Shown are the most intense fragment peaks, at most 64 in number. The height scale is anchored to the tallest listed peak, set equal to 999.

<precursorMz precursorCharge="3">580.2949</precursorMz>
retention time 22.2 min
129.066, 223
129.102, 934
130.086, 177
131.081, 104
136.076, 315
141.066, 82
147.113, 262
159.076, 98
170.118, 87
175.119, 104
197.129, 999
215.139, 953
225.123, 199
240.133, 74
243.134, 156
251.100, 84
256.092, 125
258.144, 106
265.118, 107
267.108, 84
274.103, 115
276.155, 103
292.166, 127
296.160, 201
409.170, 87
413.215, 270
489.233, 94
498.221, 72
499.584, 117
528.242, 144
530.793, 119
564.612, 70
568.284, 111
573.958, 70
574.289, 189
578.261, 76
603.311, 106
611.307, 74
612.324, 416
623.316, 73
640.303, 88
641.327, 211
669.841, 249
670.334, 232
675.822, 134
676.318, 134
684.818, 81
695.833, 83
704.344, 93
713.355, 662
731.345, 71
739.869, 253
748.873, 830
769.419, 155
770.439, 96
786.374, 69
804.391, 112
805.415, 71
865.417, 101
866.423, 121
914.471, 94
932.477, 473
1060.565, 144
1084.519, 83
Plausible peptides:
1. EIASDYKYKLDHEK (confidence 0.99)
Modified residues: none; Molecular formula: C78H119N19O26; Calculated monoisotopic mass: 1737.8574 Da; Precursor error: +3.2 ppm; Backbone bonds with an ion: 13 of 13; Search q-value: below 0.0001; Organism: Mus musculus; Measured neutral mass: 1737.863 Da
Explained peaks: y1 147.113 | y2 276.155 | y3 413.215 | y4 528.242 | y5 641.327 | y6 769.419 | y7 932.477 | y8^2 530.793 | y9^2 612.324 | y10^2 669.841 | y11^2 713.355 | y12^2 748.873 | y12^3 499.584 | y13^2 805.415 | b2 243.134 | y1-H2O 129.102 | y1-NH3 130.086 | y2-H2O 258.144 | y5-H2O 623.316 | y7-H2O 914.471 | y11-H2O^2 704.344 | y12-H2O^2 739.869 | b2-H2O 225.123 | b3-H2O 296.160 | b5-H2O 498.221 | a2 215.139 | p-H2O^3 574.289 | internal AS-CO 131.081 | internal AS-H2O 141.066 | internal AS 159.076 | internal ASD-H2O 256.092 | internal HE 267.108 | internal ASD 274.103 | internal YK 292.166 | Imm-Y 136.076

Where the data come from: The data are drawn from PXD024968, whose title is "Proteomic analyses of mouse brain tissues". The origin of the sample is Mus musculus. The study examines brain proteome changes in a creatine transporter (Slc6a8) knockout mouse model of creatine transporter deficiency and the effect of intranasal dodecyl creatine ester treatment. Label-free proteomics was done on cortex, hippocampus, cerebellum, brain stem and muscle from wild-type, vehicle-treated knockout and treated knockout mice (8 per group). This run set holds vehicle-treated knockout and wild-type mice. Enzymatic digestion was performed using trypsin. Fragmentation: HCD; instrument: Q Exactive HF.